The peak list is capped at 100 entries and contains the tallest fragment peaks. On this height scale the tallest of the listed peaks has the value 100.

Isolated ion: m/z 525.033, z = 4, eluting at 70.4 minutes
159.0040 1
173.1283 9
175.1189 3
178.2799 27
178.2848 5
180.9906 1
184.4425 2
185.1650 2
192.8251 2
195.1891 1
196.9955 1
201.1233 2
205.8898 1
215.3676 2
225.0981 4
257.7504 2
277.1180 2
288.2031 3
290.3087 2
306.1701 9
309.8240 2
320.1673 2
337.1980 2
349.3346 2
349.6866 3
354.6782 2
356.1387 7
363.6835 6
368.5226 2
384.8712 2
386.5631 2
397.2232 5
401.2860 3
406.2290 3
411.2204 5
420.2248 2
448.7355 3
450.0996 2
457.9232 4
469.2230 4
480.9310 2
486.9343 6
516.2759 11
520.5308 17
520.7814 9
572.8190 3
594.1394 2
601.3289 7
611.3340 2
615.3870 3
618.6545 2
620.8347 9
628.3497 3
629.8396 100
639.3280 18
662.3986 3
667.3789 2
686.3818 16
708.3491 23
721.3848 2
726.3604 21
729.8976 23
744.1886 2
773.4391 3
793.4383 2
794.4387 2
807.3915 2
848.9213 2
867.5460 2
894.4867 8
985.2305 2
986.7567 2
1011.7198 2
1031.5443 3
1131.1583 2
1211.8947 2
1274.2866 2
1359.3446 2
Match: SHMIGLSLGGLHTMNFLLR (high)
Mods: none; Formula: C93H153N27O24S2; Calculated monoisotopic mass: 2096.1023 Da; Intensity explained: 75%; Bond coverage: 15 of 18; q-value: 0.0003; Taxon: Bacillus subtilis; Measured neutral mass: 2096.103 Da; Residues whose order the peaks leave open: S1-H2, G5-L6, N15-F16
Peak annotations:
175.12	y(1)
288.20	y(2)
401.29	y(3)
662.40	y(5)
793.44	y(6)
397.22	y(6)^2
894.49	y(7)
1031.54	y(8)
516.28	y(8)^2
572.82	y(9)^2
601.33	y(10)^2
629.84	y(11)^2
686.38	y(12)^2
457.92	y(12)^3
729.90	y(13)^2
486.93	y(13)^3
225.10	b(2)
356.14	b(3)
469.22	b(4)
639.33	b(6)
320.17	b(6)^2
726.36	b(7)
363.68	b(7)^2
420.22	b(8)^2
448.74	b(9)^2
848.92	b(16)^2
620.83	y(11)-H2O^2
721.38	y(13)-NH3^2
708.35	b(7)-H2O
354.68	b(7)-H2O^2
411.22	b(8)-H2O^2
611.33	a(6)
520.53	precursor-H2O^4
520.78	precursor-NH3^4
173.13	LS-CO internal
201.12	LS internal

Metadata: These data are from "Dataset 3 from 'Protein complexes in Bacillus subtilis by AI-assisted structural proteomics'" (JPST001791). Species sampled: Bacillus subtilis subsp. subtilis str. 168. Sample conditions: strain: 168; material: cells, soluble proteome; treatment: in-cell crosslinking with DSSO; extract: crosslinked peptides enriched by cation exchange and size exclusion chromatography. The proteins were cleaved with trypsin. The instrument in this experiment was Orbitrap Fusion Lumos.